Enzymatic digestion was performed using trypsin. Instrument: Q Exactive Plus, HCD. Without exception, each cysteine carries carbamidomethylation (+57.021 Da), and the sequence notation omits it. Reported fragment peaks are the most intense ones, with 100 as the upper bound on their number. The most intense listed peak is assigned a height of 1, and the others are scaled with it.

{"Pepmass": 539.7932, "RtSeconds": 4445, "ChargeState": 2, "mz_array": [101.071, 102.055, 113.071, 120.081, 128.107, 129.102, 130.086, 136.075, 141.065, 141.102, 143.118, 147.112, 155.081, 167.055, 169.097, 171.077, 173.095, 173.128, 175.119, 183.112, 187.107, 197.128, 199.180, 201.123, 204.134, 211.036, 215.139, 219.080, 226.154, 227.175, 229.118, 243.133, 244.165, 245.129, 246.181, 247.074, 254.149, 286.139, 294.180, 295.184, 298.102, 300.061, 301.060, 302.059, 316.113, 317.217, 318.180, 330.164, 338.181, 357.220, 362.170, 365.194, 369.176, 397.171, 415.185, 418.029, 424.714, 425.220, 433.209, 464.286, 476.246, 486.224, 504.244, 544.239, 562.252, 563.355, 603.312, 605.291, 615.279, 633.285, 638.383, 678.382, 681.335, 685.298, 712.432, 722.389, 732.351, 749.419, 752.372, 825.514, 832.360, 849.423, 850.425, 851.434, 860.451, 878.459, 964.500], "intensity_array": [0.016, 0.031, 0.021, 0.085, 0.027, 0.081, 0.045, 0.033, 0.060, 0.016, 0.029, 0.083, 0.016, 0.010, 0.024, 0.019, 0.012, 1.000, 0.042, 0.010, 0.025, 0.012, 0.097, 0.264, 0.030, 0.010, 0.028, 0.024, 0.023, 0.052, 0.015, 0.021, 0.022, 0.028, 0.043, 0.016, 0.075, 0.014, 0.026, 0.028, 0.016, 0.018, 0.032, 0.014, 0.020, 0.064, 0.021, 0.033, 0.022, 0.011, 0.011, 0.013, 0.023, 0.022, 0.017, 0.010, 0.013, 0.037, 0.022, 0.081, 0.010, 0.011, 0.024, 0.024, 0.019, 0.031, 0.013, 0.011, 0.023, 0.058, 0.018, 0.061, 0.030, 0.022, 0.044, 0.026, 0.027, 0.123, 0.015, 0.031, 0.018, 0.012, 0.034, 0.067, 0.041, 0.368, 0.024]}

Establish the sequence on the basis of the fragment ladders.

Neutral mass 1077.572 Da (precursor m/z 539.7932, 2+).

The y ions, taken from the C-terminus, build up from water plus a proton (19.018):
y1 147.112: +128.094 = K
y2 246.181: +99.069 = V
y3 317.217: +71.036 = A
y4 464.286: +147.069 = F
y5 563.355: +99.069 = V
y6 678.382: +115.027 = D
y7 749.419: +71.037 = A
y8 878.459: +129.040 = E
End of the y ladder to MH+: 200.12 = maybe L/I + S, or T + V; order not shown

b series (read from the N-terminus; start 1.007, a proton):
b2 201.123: +200.116 = maybe L/I + S, or T + V; order not shown
b3 330.164: +129.041 = E

Result: <200.116>EADVFAVK, incomplete where a mass is shown.

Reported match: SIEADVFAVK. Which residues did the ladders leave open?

- SI: calculated 200.116, observed 200.116
The whole peptide comes to 1077.571 Da, against 1077.572 measured.

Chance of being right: 0.99
Fragment annotation: 173.128 -> a2, 878.459 -> y8, 201.123 -> b2, 749.419 -> y7, 120.081 -> Imm-F, 147.112 -> y1, 129.102 -> y1-H2O, 464.286 -> y4, 317.217 -> y3, 678.382 -> y6, 130.086 -> y1-NH3, 246.181 -> y2, 860.451 -> y8-H2O, 330.164 -> b3, 563.355 -> y5, 102.055 -> Imm-E, 215.139 -> internal IE-CO, 433.209 -> internal ADVF, 243.133 -> internal IE, 318.180 -> internal VFA, 316.113 -> internal EAD, 298.102 -> internal EAD-H2O, 286.139 -> internal ADV, 362.170 -> internal DVF, 183.112 -> b2-H2O